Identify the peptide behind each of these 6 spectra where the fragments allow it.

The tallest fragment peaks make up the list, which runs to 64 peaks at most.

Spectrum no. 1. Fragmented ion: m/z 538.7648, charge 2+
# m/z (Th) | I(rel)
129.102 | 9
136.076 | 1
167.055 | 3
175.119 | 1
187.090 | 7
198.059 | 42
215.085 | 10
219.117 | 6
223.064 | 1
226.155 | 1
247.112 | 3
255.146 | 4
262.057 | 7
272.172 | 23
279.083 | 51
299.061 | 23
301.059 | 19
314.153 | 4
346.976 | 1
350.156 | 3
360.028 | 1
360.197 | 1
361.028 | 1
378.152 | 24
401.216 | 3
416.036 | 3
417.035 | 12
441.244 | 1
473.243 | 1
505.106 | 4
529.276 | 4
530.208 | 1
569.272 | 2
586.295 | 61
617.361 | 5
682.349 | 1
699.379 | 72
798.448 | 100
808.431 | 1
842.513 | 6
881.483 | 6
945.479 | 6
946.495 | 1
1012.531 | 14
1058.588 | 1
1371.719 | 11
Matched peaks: 175.119 [y1], 215.085 [b2-CH4SO], 219.117 [int M[+15.9949]V-CO], 247.112 [int M[+15.9949]V], 255.146 [y2-NH3], 272.172 [y2], 279.083 [b2], 314.153 [b3-CH4SO], 350.156 [a3], 360.197 [int M[+15.9949]VL], 378.152 [b3], 401.216 [y3], 441.244 [y8-CH4SO^2], 473.243 [y8^2], 529.276 [y4], 569.272 [y5-NH3], 586.295 [y5], 682.349 [y6-NH3], 699.379 [y6], 798.448 [y7], 881.483 [y8-CH4SO], 945.479 [y8]
Best match: MM[+15.9949]VLGQEPR [near certain]
Order not fixed by the main ion series: none

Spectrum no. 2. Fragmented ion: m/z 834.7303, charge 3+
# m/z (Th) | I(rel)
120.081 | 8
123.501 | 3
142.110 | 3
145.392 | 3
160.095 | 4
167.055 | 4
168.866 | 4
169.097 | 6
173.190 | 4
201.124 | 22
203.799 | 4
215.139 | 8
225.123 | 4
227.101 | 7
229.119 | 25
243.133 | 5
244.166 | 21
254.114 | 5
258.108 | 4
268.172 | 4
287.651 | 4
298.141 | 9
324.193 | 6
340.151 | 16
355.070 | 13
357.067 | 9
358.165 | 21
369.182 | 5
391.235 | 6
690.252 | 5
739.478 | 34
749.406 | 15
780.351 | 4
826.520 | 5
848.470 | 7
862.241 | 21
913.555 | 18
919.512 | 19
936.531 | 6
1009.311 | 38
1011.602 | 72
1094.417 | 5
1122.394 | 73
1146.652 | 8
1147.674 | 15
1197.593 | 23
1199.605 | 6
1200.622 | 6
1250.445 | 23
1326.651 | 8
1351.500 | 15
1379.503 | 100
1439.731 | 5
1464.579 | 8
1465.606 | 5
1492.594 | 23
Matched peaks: 120.081 [imm F], 169.097 [int PA], 215.139 [int EL-CO], 225.123 [int EL-H2O], 243.133 [int EL], 258.108 [int QE], 690.252 [b11^2], 739.478 [y7], 826.520 [y8], 862.241 [b7], 913.555 [y9], 1009.311 [b8], 1122.394 [b9], 1250.445 [b10], 1351.500 [a11], 1379.503 [b11], 1464.579 [a12], 1492.594 [b12]
Best match: C[+39.9949]C[+57.0215]DDGRDFLQELPSSPAVIALR [long shot]

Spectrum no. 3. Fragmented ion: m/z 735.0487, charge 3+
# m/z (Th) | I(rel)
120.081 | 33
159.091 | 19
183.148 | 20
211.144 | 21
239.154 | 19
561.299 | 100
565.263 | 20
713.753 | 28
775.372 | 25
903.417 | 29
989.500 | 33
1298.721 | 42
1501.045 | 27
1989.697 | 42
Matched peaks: 120.081 [imm F], 159.091 [imm W], 183.148 [int PL-CO], 211.144 [int PL], 561.299 [y5], 775.372 [b6], 903.417 [b7], 989.500 [y8], 1298.721 [y11]
Best match: QFQEELQPLVEWLGVTER at M+2 [toss-up]

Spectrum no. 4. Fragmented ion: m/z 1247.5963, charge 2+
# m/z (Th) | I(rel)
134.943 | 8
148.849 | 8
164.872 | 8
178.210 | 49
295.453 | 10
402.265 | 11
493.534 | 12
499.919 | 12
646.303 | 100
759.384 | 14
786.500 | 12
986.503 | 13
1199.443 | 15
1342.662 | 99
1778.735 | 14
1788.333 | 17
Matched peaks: 646.303 [y6], 759.384 [y7], 986.503 [y9], 1342.662 [y12]
Best match: QQTDFTSTEIPMQVQLPAEDSK at M+1 [toss-up]

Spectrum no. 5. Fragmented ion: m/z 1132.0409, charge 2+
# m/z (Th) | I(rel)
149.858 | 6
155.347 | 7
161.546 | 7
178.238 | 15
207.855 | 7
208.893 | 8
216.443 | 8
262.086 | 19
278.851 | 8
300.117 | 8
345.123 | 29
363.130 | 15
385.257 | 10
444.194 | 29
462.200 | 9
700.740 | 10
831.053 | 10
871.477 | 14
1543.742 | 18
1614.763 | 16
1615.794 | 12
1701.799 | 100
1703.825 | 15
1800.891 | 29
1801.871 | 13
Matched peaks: 262.086 [b2], 345.123 [b3-H2O], 363.130 [b3], 385.257 [y3], 444.194 [b4-H2O], 462.200 [b4], 871.477 [y7], 1543.742 [y13], 1614.763 [y14], 1701.799 [y15], 1800.891 [y16]
Best match: TC[+57.0215]TVVSADEDAELHTFTPLR at M+1 [very likely] / TC[+57.0215]TVVASDEDAELHTFTPLR at M+1 [long shot]
Order not fixed by the main ion series: T1-C2, D8-L13, H14-T17, P18-R20

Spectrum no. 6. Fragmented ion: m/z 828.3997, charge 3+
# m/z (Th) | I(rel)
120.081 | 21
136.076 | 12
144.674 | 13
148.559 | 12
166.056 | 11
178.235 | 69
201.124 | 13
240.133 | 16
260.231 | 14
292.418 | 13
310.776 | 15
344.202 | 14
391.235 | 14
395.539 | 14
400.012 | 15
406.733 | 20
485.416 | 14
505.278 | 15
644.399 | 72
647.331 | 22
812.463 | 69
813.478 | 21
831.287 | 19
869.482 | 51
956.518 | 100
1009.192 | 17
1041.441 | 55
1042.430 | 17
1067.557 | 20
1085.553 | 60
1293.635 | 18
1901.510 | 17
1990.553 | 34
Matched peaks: 120.081 [imm F], 136.076 [imm Y], 406.733 [y7^2], 505.278 [y4], 812.463 [y7], 831.287 [b6], 869.482 [y8], 956.518 [y9], 1041.441 [b8], 1067.557 [y10-H2O], 1085.553 [y10]
Best match: FEYM[+15.9949]EDPIVASVESGPPLTTQR at M+1 [very likely]
Order not fixed by the main ion series: F1-D6, P7-I8, V9-V12, P16-L18, T19-R22

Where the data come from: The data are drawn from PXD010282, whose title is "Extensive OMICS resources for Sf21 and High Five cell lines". Species in the dataset: Spodoptera frugiperda and Trichoplusia ni. Cleaved with trypsin. Multiply charged fragments may be listed at their singly charged m/z, since the data were charge-deconvoluted.